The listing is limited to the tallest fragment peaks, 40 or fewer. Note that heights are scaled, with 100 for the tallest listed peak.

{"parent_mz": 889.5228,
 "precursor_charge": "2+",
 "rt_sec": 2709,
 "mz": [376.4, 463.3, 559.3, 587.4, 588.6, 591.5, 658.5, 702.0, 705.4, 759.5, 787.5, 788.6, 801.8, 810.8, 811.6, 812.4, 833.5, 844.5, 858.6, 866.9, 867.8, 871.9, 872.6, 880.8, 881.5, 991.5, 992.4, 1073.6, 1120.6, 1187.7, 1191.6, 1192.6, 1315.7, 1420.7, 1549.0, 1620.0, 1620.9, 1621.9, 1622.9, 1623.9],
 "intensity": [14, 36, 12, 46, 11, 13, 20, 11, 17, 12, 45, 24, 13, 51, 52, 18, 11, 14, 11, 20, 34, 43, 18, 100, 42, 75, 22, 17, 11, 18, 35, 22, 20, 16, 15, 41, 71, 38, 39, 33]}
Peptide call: [TMT6plex]-K[TMT6plex]AEGTQNQSK[TMT6plex]
Posterior probability: 99%
Lower-ranked matches: none close
Mods: a TMT 6/10/11-plex tag on the N-terminus, a TMT 6/10/11-plex tag on K1 and a TMT 6/10/11-plex tag on K10
Chemical formula: C67[13C]12H135N18[15N]3O24
Mass error: +0.4 ppm
Explained intensity: 51%
Protein: Ribosome-binding protein 1 (RRBP1, Q9P2E9)
Residues: 201-210
Organism: Homo sapiens
Neutral mass: 1777.031 Da
Residues the ladder does not order: none
Peak labels: 376.4 (y1); 463.3 (y2); 591.5 (y3); 705.4 (y4); 833.5 (y5); 991.5 (y7); 1120.6 (y8); 1191.6 (y9); 587.4 (b1); 658.5 (b2); 787.5 (b3); 844.5 (b4); 1073.6 (b6); 1187.7 (b7); 1315.7 (b8); 702.0 (b9(2+)); 759.5 (a3); 880.8 (parent-18(2+)); 588.6 (b1 isotope); 788.6 (b3 isotope); 992.4 (y7 isotope); 1192.6 (y9 isotope)

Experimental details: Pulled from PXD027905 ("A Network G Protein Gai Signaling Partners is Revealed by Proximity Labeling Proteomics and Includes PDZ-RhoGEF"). Sample source (organism): Homo sapiens. Protein digestion was performed with trypsin. Acquired on Orbitrap Fusion with CID. MS2 resolution: low (0.5 m/z tolerance).